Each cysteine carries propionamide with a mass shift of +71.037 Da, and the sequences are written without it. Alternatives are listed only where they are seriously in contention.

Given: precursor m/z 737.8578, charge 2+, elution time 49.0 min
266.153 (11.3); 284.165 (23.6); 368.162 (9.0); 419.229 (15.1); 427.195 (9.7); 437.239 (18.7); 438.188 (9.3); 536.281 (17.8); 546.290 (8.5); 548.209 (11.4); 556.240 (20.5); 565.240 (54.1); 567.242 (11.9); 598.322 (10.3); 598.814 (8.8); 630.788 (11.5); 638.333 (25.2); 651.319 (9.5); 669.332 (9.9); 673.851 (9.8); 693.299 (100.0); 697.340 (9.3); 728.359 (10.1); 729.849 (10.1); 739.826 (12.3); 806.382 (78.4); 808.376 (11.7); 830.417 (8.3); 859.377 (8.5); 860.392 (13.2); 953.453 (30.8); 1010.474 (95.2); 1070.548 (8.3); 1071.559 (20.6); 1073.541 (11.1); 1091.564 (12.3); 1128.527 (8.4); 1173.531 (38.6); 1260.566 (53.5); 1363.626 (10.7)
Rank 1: LTSYGFIQCSER
Confidence: 99%
Close rivals: none close
Mass error: +6.0 ppm | Explained intensity: 57% | Cleavages seen: 7 of 11 | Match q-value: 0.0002 | Source protein: Cold shock domain-containing protein E1 (CSDE1, O75534) | Protein's organism: Homo sapiens | Observed mass: 1473.701 Da
Peak identities:
y4+	565.240
y5+	693.299
y6+	806.382
y7+	953.453
y8+	1010.474
y9+	1173.531
y10+	1260.566
y10++	630.788
y4-NH3+	548.209
b6-H2O+	651.319
internal YGF	368.162

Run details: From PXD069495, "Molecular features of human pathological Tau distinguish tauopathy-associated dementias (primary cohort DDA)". Organism: Homo sapiens. Conditions of this sample: material: cerebral cortex; clinical group: chronic traumatic encephalopathy; extract: sarkosyl-insoluble fraction. Enzyme used for proteolysis: trypsin. The instrument was timsTOF Pro.